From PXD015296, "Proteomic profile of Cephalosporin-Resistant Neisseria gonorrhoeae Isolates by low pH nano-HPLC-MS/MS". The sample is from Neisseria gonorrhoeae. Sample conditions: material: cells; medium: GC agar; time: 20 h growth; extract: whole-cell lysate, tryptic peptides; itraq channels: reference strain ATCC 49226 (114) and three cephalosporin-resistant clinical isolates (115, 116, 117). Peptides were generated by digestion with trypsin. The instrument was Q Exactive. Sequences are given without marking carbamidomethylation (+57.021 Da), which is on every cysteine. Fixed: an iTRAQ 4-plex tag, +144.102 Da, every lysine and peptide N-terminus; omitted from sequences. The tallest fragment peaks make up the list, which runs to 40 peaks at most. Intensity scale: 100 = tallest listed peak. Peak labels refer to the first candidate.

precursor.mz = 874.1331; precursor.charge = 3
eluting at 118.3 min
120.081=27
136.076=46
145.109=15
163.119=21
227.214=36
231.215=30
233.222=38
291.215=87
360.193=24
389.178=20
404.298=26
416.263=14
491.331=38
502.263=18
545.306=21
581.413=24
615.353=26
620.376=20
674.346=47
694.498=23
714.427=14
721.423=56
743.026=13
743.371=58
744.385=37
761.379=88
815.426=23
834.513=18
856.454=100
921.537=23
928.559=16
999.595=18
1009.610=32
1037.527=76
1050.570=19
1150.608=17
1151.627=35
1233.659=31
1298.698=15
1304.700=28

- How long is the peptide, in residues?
  The peptide is 21 residues long.

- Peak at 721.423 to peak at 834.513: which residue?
  The step is 113.090; leucine or isoleucine (L/I) has residue mass 113.084 and matches it.

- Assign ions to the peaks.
  291.215,y1 +K
404.298,y2 +L
491.331,y3 +S
620.376,y4 +E
721.423,y5 +T
834.513,y6 +I
921.537,y7 +S
1050.570,y8 +E
1151.627,y9 +T
1298.698,y10 +F
416.263,b3 +SLA
545.306,b4 +E
674.346,b5 +E
761.379,b6 +S
1037.527,b8 +IY
1150.608,b9 +L
743.371,b6-18
856.454,b7-18
1233.659,b10-18
120.081,immonium F
136.076,immonium Y
145.109,tag ion

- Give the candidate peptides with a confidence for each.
  1. SLAEESIYLTAFTESITESLK (high)

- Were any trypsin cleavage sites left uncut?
  No, none.

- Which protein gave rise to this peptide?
  Uncharacterized conserved protein (WHOF_00524, A0AB74EG37), residues 172 to 192; it is shared, with other genes numbering 2.

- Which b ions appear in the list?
  b3, b4, b5, b6, b8 and b9.